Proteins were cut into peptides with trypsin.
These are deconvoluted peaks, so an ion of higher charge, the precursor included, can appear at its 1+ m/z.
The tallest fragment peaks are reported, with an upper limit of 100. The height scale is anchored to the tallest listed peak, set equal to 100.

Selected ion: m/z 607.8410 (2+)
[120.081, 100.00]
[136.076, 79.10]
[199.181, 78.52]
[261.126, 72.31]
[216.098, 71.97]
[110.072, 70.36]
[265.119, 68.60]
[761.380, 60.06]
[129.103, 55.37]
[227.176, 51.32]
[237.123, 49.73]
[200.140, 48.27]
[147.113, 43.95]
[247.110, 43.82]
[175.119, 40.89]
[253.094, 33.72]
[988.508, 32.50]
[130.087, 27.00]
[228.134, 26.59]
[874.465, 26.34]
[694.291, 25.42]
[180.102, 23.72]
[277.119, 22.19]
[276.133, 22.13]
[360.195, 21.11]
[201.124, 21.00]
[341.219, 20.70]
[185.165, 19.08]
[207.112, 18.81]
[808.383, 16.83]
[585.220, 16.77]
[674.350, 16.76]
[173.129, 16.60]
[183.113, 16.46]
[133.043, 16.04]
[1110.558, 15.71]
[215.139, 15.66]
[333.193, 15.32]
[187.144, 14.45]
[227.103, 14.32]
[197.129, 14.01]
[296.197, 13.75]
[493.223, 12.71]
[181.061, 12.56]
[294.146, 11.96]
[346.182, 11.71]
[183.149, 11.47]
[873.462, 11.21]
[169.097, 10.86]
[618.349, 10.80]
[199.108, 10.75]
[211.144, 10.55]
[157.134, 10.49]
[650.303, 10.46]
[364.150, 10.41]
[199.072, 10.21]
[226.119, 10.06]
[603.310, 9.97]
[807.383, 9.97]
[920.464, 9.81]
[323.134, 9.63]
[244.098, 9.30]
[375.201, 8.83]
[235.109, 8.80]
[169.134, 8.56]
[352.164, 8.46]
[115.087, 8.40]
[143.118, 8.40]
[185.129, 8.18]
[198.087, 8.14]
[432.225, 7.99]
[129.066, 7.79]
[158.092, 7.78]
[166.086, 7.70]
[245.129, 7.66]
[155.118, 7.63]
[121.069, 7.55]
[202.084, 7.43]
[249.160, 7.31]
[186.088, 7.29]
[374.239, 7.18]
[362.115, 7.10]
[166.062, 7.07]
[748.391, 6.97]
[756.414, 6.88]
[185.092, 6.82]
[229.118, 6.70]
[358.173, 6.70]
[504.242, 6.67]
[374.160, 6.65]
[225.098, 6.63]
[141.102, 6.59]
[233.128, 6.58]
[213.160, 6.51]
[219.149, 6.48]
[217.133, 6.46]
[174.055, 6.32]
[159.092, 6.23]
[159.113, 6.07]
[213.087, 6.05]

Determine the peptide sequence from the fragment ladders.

Neutral mass 1213.667 Da (precursor m/z 607.8410, 2+).

y series, read from the C-terminus, starting from water plus a proton (19.018):
y1 175.119: +156.101 = R
y3 375.201: +200.082 = a gap (could be A + E, in either order)
y4 504.242: +129.041 = E
y5 603.310: +99.068 = V
y6 674.350: +71.040 = A
y7 761.380: +87.030 = S
y8 874.465: +113.085 = L/I
y9 988.508: +114.043 = N
Delta (MH+ - last y): 226.17 = a mass that would fit L/I + L/I

Starting from a proton (1.007), the b series reads from the N-terminus:
b2 227.176: +226.169 = a mass that would fit L/I + L/I
b3 341.219: +114.043 = N

Result: <226.169>NLSAVE<200.082>R, incomplete where a mass is shown. Mass does not tell L from I, so L stands for either.

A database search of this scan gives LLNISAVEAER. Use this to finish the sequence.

Gap 226.169 -> LL (226.168)
Gap 200.082 -> AE (200.080)
Total: 1213.667 Da calculated, 1213.667 Da from the precursor.

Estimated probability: 99%
Annotation: 175.119: y1, 375.201: y3, 504.242: y4, 603.310: y5, 674.350: y6, 761.380: y7, 874.465: y8, 988.508: y9, 227.176: b2, 341.219: b3, 158.092: y1-NH3, 358.173: y3-NH3, 199.181: a2